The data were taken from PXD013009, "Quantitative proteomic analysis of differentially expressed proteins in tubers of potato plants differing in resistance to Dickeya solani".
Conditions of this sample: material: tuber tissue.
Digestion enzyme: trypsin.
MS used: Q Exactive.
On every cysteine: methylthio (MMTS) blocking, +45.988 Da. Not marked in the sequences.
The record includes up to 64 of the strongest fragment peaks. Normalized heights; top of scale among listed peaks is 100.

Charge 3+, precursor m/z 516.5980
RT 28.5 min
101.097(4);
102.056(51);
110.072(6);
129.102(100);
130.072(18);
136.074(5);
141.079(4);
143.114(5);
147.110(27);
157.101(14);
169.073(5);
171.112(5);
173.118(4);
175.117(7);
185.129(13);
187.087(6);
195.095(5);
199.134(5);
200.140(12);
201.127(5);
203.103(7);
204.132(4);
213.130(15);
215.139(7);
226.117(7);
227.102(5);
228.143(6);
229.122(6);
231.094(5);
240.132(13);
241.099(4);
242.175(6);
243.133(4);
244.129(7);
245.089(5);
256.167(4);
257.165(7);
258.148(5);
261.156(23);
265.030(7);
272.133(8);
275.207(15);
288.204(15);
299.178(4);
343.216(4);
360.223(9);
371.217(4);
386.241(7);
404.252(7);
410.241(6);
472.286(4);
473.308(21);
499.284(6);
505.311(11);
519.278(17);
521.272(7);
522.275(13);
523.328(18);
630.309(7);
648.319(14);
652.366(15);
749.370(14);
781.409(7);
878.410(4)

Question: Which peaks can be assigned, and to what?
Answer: 147.11 (y(1)); 275.21 (y(2)); 404.25 (y(3)); 519.28 (y(4)); 648.32 (y(5)); 749.37 (y(6)); 878.41 (y(7)); 129.10 (y(1)-H2O); 386.24 (y(3)-H2O); 630.31 (y(5)-H2O); 410.24 (b(4)-H2O); 523.33 (b(5)-H2O); 652.37 (b(6)-H2O); 781.41 (b(7)-H2O); 102.06 (a(1))

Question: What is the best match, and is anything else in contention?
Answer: EGLKLEETEDEKK
Reliability: 0.99
Alternatives: nothing close

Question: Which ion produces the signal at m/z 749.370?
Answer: The signal at m/z 749.370 is annotated y(6): the last 6 residues (TEDEKK), charge 1+.